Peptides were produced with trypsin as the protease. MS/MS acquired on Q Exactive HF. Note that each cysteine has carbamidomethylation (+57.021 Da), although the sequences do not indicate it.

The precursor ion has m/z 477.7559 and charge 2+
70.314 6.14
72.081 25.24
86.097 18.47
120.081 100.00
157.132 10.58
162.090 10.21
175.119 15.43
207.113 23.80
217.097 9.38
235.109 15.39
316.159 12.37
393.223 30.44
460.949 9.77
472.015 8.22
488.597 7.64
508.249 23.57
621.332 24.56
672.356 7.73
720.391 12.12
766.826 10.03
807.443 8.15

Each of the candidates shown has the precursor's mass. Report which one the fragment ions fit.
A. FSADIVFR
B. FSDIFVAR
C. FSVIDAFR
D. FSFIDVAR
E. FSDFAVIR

FSVIDAFR, option C.

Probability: 99%
Annotated peaks: 175.119 y1; 393.223 y3; 508.249 y4; 621.332 y5; 720.391 y6; 807.443 y7; 235.109 b2; 217.097 b2-18; 207.113 a2; 72.081 immonium V; 86.097 immonium L/I; 120.081 immonium F